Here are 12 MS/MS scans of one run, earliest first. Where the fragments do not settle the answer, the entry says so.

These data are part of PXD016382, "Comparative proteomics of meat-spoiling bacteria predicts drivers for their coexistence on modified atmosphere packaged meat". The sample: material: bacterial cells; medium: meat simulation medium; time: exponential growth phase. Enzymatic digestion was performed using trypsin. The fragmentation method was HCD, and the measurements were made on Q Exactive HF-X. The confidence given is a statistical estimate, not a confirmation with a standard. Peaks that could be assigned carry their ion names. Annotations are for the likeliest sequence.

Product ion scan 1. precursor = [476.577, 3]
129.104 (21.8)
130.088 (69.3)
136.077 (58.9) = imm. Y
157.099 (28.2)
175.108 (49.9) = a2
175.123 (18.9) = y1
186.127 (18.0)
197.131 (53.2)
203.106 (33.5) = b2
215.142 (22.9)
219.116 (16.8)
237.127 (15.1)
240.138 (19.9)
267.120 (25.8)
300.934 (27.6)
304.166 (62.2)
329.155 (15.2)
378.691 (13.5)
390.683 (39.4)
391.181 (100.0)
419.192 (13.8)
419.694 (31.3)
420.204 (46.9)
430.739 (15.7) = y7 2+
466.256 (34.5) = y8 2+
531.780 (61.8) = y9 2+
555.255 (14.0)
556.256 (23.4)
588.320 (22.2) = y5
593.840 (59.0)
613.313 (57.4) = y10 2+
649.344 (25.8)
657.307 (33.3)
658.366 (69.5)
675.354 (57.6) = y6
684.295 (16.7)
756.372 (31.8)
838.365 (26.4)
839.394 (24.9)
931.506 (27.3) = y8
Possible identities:
* TTYMAK(cam)SGEVQR, probability 0.75
Observed mass: 1426.709 Da

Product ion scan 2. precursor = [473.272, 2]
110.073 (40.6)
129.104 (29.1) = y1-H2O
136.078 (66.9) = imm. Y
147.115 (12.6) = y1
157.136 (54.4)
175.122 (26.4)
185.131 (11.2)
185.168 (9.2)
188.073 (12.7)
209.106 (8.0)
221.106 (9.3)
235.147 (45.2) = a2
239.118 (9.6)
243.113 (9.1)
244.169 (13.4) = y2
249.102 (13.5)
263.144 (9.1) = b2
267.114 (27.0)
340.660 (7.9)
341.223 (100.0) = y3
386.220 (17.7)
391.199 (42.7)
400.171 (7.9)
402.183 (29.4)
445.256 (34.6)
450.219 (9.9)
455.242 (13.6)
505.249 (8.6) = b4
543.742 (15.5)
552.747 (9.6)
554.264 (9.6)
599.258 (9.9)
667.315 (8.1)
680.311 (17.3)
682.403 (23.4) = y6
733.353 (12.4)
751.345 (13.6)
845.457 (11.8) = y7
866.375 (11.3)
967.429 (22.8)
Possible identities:
* VYNQVPPK selected as M+1, probability 0.99
Modifications: none; Calculated mass: 943.5127 Da; Intensity explained: 38%; Observed mass: 944.529 Da (M+1 peak); Stretches of unproven order: N3-Q4

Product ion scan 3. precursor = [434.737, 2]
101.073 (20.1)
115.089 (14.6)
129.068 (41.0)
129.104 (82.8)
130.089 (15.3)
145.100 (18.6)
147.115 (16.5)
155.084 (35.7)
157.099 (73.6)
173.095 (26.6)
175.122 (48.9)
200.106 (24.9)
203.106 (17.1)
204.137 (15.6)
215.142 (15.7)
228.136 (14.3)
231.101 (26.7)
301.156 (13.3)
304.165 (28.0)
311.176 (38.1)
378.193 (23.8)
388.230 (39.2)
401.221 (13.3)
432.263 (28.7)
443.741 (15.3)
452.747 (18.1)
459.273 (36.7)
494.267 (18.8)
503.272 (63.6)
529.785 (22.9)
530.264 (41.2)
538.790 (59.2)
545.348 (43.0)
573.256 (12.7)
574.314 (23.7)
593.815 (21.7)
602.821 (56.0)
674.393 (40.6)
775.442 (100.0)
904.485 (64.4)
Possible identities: unassigned
Observed mass: 867.459 Da

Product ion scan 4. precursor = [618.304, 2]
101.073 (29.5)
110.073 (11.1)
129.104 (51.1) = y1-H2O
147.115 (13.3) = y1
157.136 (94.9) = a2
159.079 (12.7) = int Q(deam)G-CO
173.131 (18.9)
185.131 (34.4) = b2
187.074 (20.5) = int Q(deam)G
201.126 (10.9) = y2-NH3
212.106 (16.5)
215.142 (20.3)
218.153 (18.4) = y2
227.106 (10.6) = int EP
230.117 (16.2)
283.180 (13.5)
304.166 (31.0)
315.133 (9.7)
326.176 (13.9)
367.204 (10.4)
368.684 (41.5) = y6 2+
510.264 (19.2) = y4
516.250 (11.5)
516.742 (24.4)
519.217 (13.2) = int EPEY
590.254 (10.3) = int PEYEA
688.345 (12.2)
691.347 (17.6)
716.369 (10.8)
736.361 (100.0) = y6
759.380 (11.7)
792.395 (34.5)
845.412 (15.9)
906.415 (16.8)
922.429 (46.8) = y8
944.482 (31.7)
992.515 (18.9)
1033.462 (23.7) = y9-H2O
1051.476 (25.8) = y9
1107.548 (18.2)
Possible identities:
* ALQ(deam)GEPEYEAK, probability 0.98
Modifications: deamidation on Q3; Calculated mass: 1234.5717 Da; Intensity explained: 57%; Observed mass: 1234.593 Da; Stretches of unproven order: A1-L2, G4-E5, P6-E7, Y8-E9

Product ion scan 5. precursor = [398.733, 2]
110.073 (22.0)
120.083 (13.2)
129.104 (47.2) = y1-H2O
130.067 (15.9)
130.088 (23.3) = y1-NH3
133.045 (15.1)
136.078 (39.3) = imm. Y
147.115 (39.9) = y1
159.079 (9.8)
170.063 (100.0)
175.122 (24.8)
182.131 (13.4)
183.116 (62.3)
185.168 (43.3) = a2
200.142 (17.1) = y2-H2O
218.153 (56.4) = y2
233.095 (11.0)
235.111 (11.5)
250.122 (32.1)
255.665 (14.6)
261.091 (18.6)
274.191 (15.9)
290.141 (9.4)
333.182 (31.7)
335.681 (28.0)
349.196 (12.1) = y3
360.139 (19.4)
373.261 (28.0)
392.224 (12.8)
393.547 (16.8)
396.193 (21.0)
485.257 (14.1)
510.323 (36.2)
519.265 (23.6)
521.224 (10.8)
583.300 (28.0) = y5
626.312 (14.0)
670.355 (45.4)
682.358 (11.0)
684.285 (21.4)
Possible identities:
* IVYAMAK selected as M+1, probability 0.99
Modifications: none; Calculated mass: 794.4360 Da; Intensity explained: 30%; Observed mass: 795.451 Da (M+1 peak); Stretches of unproven order: I1-V2, Y3-A4

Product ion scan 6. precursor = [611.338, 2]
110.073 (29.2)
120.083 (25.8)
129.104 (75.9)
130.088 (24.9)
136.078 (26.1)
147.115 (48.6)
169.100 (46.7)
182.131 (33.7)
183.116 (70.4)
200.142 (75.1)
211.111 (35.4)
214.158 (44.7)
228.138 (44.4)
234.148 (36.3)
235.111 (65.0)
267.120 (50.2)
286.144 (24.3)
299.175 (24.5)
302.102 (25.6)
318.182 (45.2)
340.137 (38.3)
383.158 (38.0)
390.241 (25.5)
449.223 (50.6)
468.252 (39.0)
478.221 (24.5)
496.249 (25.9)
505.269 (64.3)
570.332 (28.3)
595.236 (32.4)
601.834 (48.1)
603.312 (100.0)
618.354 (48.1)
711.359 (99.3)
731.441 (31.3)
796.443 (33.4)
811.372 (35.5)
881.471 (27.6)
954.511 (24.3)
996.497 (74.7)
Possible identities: not identified
Observed mass: 1220.661 Da

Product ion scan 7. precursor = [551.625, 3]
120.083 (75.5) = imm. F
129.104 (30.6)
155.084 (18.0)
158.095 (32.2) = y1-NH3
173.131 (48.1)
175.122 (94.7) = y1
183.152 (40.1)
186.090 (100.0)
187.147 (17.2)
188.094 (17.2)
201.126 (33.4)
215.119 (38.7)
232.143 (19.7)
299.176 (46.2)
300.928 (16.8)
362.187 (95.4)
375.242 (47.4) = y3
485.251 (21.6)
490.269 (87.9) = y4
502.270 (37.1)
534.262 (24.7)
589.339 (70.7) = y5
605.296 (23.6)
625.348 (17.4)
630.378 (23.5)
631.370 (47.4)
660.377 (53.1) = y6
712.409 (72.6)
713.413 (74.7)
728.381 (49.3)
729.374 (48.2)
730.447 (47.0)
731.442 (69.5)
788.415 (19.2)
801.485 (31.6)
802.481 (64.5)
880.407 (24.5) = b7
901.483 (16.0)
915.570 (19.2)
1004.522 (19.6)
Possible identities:
* M(ox)FDKVDQLAVN(deam)SIR, probability 0.90
Modifications: oxidation on M1 and deamidation on N11; Calculated mass: 1651.8240 Da; Intensity explained: 28%; Observed mass: 1651.853 Da; Stretches of unproven order: M1-Q7, S12-I13

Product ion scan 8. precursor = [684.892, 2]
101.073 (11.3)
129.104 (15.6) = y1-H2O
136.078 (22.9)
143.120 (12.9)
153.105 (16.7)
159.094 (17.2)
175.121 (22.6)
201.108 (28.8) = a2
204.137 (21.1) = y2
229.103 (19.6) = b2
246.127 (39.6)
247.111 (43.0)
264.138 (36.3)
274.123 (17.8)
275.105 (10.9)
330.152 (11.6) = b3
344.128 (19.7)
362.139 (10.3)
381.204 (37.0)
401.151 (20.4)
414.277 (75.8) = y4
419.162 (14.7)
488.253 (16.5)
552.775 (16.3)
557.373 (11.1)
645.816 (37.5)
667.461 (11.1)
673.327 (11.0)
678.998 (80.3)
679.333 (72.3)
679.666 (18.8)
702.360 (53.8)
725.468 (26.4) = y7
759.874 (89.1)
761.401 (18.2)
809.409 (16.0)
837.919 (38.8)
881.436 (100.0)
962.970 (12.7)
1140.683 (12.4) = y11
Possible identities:
* PMTSLNPTIPIGK, probability 0.70
Observed mass: 1367.769 Da

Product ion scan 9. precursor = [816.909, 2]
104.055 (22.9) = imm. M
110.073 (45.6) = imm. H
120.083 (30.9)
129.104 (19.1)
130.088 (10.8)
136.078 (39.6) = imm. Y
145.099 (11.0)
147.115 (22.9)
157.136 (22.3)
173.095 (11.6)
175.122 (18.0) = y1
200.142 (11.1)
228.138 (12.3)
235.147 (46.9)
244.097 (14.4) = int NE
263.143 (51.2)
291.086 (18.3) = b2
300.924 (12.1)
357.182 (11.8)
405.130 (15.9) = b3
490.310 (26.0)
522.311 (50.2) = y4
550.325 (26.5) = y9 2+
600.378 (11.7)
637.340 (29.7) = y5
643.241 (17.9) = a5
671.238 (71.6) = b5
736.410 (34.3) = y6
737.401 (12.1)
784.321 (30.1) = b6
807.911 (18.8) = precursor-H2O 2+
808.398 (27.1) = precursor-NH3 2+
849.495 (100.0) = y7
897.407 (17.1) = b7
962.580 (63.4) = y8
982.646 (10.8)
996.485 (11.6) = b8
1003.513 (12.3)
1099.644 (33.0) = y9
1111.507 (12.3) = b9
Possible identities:
* (fo)-MMNEHILVDYIAR, probability 0.90
Modifications: formylation on the N-terminus; Calculated mass: 1631.7800 Da; Intensity explained: 67%; Observed mass: 1631.803 Da; Stretches of unproven order: M1-M2, Y10-A12

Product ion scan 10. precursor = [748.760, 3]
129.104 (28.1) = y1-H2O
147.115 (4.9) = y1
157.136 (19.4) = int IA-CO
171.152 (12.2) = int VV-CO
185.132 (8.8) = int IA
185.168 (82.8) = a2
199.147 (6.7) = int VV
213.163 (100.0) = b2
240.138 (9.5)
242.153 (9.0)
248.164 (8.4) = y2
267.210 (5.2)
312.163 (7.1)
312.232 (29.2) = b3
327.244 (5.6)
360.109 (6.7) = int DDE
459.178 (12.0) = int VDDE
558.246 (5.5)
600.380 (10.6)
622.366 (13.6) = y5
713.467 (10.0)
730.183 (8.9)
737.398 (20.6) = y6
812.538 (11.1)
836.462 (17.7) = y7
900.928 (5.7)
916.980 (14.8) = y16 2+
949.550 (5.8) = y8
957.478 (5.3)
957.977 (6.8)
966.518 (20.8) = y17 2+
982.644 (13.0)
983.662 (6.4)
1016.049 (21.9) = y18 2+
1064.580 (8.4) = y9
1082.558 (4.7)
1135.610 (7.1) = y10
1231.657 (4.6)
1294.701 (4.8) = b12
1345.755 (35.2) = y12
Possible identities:
* VLVVDDEKPIADIVDFNLTK selected as M+1, probability 0.99
Modifications: none; Calculated mass: 2242.2097 Da; Intensity explained: 79%; Observed mass: 2243.258 Da (M+1 peak); Stretches of unproven order: V1-L2, D5-K8, P9-I10, F16-L18

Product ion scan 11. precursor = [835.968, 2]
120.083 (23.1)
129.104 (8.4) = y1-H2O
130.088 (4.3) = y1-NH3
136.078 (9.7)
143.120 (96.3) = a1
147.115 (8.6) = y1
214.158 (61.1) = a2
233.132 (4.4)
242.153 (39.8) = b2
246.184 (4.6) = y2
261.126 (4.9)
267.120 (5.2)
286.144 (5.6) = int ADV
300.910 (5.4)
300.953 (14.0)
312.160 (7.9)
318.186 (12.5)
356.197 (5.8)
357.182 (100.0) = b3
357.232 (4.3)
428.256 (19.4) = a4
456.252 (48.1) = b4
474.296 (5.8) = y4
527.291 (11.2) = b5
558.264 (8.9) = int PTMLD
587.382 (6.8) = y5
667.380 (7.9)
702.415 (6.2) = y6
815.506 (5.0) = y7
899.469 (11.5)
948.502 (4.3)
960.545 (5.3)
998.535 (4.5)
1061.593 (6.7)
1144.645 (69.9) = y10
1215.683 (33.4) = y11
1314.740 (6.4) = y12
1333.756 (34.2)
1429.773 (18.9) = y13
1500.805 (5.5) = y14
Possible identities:
* (cam)-LADVAPTMLDLLDVK, probability 0.85
Modifications: carbamidomethylation on the N-terminus; Calculated mass: 1669.8961 Da; Intensity explained: 77%; Observed mass: 1669.921 Da; Stretches of unproven order: P6-M8, L12-D13

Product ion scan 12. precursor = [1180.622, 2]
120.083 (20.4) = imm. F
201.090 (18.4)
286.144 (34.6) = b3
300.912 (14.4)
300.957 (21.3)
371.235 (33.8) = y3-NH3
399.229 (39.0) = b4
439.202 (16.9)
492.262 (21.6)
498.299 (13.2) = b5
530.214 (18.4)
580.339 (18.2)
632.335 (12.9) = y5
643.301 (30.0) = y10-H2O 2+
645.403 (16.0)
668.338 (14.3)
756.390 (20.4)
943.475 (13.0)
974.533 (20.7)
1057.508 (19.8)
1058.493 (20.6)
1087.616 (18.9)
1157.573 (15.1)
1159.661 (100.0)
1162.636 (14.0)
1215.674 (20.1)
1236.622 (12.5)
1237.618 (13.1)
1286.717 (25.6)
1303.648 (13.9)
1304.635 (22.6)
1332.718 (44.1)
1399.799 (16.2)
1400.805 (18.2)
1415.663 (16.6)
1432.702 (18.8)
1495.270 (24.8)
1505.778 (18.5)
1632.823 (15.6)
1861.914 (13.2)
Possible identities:
* VEGLVTQSIQFVDYFDEIQK selected as M+2, probability 0.40
Observed mass: 2359.229 Da (M+2 peak)